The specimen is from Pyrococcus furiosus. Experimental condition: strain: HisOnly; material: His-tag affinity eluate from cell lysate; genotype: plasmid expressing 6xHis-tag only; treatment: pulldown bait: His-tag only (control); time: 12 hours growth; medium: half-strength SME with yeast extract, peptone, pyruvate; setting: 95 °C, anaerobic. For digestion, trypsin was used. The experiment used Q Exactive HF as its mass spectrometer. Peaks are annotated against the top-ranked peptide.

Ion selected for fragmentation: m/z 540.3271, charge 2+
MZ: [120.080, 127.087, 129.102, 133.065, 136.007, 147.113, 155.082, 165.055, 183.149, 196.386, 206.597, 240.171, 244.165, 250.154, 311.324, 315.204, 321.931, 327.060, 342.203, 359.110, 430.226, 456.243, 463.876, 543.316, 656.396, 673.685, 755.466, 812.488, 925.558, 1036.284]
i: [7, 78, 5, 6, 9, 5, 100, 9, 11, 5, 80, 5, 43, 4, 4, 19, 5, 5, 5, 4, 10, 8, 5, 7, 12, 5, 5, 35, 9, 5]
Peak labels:
- y1, 147.113
- y2, 244.165
- y3, 315.204
- y4, 430.226
- y5, 543.316
- y6, 656.396
- y7, 755.466
- y8, 812.488
- y9, 925.558
- b2, 155.082
- y1-H2O, 129.102
- b3-H2O, 250.154
- a2, 127.087
- a3, 240.171
- LLD internal, 342.203
Candidates:
  GPIGVLLDAPK [secure]
Theoretical neutral mass: 1078.6386 Da
Precursor error: +0.9 ppm
Explained intensity: 67%
Bond coverage: 9 of 10
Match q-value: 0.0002
Organism: Pyrococcus furiosus
Stretches of unproven order: G1-P2